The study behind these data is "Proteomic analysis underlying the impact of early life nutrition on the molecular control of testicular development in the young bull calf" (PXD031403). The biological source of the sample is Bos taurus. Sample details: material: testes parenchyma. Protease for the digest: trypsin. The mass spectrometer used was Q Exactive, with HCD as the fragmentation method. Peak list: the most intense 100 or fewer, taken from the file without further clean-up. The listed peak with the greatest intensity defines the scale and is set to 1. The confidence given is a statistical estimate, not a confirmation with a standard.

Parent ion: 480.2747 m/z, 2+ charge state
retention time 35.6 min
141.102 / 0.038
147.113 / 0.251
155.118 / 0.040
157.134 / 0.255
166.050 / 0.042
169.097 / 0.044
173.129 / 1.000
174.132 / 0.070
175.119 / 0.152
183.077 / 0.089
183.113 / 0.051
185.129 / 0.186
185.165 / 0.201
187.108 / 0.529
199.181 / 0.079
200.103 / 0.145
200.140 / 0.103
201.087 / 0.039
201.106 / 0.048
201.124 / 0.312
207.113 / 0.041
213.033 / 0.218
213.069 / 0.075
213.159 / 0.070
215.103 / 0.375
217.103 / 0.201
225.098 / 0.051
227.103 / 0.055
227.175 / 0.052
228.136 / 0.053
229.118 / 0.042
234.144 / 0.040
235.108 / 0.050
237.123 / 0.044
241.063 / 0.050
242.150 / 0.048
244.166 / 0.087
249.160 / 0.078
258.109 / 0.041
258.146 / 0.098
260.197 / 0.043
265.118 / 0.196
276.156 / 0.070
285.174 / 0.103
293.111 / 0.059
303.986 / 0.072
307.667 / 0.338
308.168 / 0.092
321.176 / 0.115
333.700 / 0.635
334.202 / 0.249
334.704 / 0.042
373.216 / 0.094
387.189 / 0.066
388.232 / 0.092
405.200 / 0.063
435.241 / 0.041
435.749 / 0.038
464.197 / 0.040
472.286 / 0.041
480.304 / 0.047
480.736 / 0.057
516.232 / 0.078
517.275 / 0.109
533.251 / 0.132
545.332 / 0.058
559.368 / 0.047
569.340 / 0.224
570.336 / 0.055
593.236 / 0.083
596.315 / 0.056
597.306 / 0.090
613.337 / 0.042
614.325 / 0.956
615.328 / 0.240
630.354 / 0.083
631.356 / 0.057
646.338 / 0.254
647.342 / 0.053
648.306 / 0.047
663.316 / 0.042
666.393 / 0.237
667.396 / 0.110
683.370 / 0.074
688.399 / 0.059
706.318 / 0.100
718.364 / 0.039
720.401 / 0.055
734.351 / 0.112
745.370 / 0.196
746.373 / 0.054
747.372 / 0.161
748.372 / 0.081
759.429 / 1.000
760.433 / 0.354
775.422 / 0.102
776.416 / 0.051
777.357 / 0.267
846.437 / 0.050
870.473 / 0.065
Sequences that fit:
* TVLLQEEK (99%)
Elemental formula: C42H74N10O15 | Calculated monoisotopic mass: 958.5335 Da | Cleavages seen: 6 of 7 | Protein match: Protein YIPF (YIPF2, A7MB97) | Residues: 61-68 | Species: Bos taurus | Precursor neutral mass: 958.535 Da | Residues the ladder does not order: T1-V2
Labelled peaks:
mz,ion
147.113,y1
173.129,a2
174.132,a2 13C
183.113,b2-18
201.124,b2
258.146,y2-18
276.156,y2
387.189,y3-18
405.200,y3
516.232,y4-17
533.251,y4
646.338,y5
647.342,y5 13C
666.393,b6-18
667.396,b6-18 13C
759.429,y6
760.433,y6 13C